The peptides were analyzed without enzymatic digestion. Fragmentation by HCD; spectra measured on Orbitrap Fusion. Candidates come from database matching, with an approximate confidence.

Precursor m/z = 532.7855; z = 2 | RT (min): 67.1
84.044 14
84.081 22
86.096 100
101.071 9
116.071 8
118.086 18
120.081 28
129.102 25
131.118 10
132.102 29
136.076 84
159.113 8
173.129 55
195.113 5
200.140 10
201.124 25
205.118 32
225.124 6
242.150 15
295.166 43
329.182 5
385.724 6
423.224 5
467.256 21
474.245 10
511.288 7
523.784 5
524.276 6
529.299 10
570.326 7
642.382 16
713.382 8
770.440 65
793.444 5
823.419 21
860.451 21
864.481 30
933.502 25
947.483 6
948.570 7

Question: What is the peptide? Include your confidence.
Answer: {"LQDKDLFSV": "confident"}

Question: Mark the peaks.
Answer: 84.044 imm(Q-NH3), 84.081 imm(K-NH3), 86.096 imm(L/I), 101.071 imm(Q), 118.086 y1, 120.081 imm(F), 205.118 y2, 225.124 b2-NH3, 242.150 b2, 329.182 a3, 467.256 b4-H2O, 474.245 b8 2+, 523.784 parent-H2O 2+, 524.276 parent-NH3 2+, 713.382 b6, 823.419 y7, 860.451 b7, 947.483 b8
Likely also present: SLAKEIQYL, 2+, precursor 532.80. Ions: 132.102 y1, 201.124 b2, 295.166 y2, 423.224 y3, 529.299 b5, 642.382 b6, 770.440 b7, 793.444 y6, 864.481 y7, 933.502 b8